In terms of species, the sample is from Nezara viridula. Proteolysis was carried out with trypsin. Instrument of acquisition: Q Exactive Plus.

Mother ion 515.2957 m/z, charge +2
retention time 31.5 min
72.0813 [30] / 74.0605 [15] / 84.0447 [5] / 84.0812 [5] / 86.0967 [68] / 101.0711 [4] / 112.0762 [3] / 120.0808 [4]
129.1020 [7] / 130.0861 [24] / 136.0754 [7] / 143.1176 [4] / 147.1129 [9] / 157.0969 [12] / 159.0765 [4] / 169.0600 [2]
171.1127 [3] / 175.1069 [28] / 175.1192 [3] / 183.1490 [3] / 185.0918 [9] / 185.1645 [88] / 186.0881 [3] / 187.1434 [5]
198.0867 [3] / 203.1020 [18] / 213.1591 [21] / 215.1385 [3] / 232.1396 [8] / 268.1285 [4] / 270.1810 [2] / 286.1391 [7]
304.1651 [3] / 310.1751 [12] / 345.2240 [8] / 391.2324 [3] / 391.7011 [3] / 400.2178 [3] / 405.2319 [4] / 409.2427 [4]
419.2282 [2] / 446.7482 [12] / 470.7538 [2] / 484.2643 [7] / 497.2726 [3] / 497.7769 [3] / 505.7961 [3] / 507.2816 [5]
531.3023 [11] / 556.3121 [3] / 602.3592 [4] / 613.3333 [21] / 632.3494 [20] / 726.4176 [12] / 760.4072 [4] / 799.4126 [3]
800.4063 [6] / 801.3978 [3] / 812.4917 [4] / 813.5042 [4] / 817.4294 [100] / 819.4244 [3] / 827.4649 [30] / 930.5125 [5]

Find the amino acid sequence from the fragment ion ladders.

For precursor m/z 515.2957 and charge 2+: neutral mass 1028.577 Da.

From a start of water plus a proton (19.018), the y ions read from the C-terminal end:
y1 175.1192: +156.1014 = R
y2 232.1396: +57.0204 = G
y3 345.2240: +113.0844 = L/I
y4 531.3023: +186.0783 = W
y5 632.3494: +101.0471 = T
y6 760.4072: +128.0578 = Q
y7 817.4294: +57.0222 = G
y8 930.5125: +113.0831 = L/I
From: last y ion; to: whole peptide (MH+); difference: 99.07 = V

We read the b series from the N-terminus, starting from a proton (1.007):
b2 213.1591: +212.1518 = possibly L/I + V (order not shown)
b3 270.1810: +57.0219 = G

It matches VIGQTWLGR, which is 1028.577 Da by calculation. Telling L from I takes more than these masses.

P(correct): 0.99
Ions assigned:
y1: 175.1192
y2: 232.1396
y3: 345.2240
y4: 531.3023
y5: 632.3494
y6: 760.4072
y7: 817.4294
y8: 930.5125
b2: 213.1591
b3: 270.1810
y7-H2O: 799.4126
y7-NH3: 800.4063
a2: 185.1645
int. IG-CO: 143.1176
int. IG: 171.1127
int. GQ: 186.0881
int. IGQT: 400.2178
immonium V: 72.0813
immonium T: 74.0605
immonium Q-NH3: 84.0447
immonium L/I: 86.0967
immonium Q: 101.0711